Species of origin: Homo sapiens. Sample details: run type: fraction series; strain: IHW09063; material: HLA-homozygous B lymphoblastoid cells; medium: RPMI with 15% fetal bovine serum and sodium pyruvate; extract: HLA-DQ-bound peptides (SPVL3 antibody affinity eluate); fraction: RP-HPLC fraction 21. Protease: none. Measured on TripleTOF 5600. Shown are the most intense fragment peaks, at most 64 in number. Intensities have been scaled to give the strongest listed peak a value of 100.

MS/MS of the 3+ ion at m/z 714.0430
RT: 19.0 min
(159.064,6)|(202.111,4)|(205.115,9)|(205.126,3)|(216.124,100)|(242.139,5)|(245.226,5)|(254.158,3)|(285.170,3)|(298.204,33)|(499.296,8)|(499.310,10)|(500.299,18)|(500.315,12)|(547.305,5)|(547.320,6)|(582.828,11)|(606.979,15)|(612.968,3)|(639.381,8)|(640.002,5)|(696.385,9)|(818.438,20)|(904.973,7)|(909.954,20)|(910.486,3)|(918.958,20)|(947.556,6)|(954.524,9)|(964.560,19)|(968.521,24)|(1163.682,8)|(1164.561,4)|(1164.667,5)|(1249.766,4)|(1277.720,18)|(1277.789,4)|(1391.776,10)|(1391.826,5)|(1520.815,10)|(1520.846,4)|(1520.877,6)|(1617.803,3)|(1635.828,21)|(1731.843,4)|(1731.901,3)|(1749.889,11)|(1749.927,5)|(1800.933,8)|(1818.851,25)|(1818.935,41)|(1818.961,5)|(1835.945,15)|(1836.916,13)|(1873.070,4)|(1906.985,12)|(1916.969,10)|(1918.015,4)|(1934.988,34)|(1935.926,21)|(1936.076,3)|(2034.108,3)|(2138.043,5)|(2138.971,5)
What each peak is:
m/z 205.115: y2 +VS
m/z 254.158: b2 +RP
m/z 964.560: b8
m/z 547.305: b9^2+ +E
m/z 1164.667: b10 +A
m/z 582.828: b10^2+
m/z 1277.720: b11 +I
m/z 639.381: b11^2+
m/z 1391.776: b12 +N
m/z 696.385: b12^2+
m/z 1520.815: b13 +E
m/z 1635.828: b14 +D
m/z 818.438: b14^2+
m/z 1749.889: b15 +N
m/z 1836.916: b16 +S
m/z 918.958: b16^2+
m/z 1935.926: b17 +V
m/z 968.521: b17^2+
m/z 947.556: b8-NH3
m/z 1617.803: b14-H2O
m/z 1731.901: b15-H2O
m/z 1818.935: b16-H2O
m/z 909.954: b16-H2O^2+
m/z 1918.015: b17-H2O
Matches:
- RPNRLIVDEAINEDNSVVS [99%]
Theoretical neutral mass: 2139.0920 Da; Mass error: +7.1 ppm; Observed mass: 2139.107 Da